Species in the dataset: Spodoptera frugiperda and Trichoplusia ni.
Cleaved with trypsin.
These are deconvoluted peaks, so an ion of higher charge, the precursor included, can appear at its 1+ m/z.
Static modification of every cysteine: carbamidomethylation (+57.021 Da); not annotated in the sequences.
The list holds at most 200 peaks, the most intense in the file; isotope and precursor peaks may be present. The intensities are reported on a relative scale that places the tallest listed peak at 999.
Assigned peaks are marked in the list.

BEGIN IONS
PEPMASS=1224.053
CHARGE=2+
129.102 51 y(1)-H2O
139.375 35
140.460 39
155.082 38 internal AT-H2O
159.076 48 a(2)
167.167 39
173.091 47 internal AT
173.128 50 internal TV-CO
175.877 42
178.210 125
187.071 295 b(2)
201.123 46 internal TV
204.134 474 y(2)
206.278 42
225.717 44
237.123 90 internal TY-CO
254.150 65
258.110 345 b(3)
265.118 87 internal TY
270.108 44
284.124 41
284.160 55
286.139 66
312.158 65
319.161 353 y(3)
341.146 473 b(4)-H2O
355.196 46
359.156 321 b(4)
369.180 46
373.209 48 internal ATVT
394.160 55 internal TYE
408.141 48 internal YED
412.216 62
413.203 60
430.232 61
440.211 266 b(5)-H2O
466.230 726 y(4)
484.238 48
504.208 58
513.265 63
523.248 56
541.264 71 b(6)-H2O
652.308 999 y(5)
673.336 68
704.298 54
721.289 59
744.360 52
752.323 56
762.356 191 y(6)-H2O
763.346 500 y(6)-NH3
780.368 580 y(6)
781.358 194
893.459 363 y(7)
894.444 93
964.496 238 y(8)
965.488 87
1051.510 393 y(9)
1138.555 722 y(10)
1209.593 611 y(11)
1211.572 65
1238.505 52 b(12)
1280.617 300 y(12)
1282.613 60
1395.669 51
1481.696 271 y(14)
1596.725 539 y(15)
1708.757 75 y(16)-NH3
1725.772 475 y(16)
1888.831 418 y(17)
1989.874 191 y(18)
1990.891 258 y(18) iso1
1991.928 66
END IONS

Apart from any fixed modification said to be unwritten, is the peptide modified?
No, none.

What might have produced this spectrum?
* GEATVTYEDSNAASSAIQWFDGK: 0.99

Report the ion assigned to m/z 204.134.
m/z 204.134 is assigned as y(2), that is, the last 2 residues (GK), charge 1+.

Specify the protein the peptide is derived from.
RNA-binding protein cabeza (LOC118266646, A0A9R0D097, Spodoptera frugiperda), residues 239 to 261; the same sequence is also encoded elsewhere (other genes: 2).